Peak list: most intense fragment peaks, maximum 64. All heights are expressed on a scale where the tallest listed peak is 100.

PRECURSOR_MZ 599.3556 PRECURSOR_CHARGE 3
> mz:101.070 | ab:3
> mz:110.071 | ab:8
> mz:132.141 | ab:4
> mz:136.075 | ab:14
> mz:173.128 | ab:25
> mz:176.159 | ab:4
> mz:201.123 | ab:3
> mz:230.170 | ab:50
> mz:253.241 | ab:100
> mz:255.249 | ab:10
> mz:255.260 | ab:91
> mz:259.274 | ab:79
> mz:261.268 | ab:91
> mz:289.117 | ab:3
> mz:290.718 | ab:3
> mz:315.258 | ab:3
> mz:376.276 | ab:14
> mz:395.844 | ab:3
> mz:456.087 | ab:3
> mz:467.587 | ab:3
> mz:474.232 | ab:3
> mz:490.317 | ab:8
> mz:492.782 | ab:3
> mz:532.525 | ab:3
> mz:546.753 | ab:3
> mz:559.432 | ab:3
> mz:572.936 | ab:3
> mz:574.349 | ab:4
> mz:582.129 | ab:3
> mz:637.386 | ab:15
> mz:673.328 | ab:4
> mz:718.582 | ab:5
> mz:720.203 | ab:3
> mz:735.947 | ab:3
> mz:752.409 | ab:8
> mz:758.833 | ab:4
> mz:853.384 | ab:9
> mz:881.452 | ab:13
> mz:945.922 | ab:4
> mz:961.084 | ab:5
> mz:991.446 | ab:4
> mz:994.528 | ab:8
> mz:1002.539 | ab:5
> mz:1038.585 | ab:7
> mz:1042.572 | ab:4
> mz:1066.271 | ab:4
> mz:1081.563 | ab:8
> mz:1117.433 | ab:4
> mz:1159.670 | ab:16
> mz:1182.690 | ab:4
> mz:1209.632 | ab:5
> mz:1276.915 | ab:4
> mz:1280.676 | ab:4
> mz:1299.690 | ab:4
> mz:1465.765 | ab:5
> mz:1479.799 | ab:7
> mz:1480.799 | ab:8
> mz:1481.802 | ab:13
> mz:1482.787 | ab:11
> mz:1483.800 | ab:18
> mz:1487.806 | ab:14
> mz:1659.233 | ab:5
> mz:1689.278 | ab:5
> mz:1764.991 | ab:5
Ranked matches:
1) (tmt)-K(tmt)QSIEDFNK(tmt) 90%
Mods: a TMT 6/10/11-plex tag on the N-terminus, a TMT 6/10/11-plex tag on K1 and a TMT 6/10/11-plex tag on K9
Formula: C72[13C]12H137N16[15N]3O23
Theoretical neutral mass: 1795.0448 Da
Precursor error: +0.1 ppm
Matched intensity: 19%
Bond coverage: 8 of 8
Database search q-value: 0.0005
Order not fixed by the main ion series: none
Peak annotations: Imm-Q 101.070 | intact tag 230.170 | y(1) 376.276 | y(2) 490.317 | a(1) 559.432 | y(3) 637.386 | y(4) 752.409 | y(5) 881.452 | y(6) 994.528 | y(7) 1081.563 | b(6) 1159.670 | y(8) 1209.632

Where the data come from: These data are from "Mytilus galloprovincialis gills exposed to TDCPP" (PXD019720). The sample was prepared from Mytilus galloprovincialis. Experimental condition: run type: fraction series; material: gills; mixed conditions: control, solvent control (acetone) and TDCPP 10 µg/L at 7 and 28 days; extract: high pH reversed-phase peptide fraction; fraction: fraction 5. Proteolysis: trypsin. Mass spectrometer used: LTQ Orbitrap Elite.